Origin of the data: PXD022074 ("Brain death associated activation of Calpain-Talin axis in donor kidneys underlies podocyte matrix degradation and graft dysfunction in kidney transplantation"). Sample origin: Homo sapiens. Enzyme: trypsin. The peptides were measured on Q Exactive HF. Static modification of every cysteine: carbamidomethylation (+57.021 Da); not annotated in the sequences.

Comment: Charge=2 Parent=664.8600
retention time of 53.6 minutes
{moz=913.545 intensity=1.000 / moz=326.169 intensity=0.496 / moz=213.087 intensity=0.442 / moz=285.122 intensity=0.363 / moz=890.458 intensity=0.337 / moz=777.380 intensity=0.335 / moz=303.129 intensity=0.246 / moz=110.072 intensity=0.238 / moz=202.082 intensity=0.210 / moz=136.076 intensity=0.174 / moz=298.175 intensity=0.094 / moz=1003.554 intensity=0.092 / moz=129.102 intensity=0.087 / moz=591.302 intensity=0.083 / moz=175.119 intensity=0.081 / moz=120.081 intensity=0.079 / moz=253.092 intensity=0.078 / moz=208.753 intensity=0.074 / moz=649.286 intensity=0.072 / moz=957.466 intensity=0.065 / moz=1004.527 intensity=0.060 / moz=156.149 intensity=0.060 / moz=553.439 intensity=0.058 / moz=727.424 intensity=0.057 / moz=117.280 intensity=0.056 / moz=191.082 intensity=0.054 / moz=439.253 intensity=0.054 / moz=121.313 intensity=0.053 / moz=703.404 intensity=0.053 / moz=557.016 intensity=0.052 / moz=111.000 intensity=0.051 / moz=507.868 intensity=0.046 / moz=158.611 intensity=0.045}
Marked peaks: y1-H2O at 129.10 | b2 at 213.09 | a3 at 298.18 | b3 at 326.17 | b4 at 439.25 | y4 at 591.30 | y5 at 777.38 | y6 at 890.46 | y7 at 1003.55
Ranked matches:
1) (+26)-EGLLLWCQRK (probable)
PTMs: an acetaldehyde adduct on the N-terminus
Precursor error: -1.2 ppm
Matched intensity: 38%
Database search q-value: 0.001
Precursor neutral mass: 1327.705 Da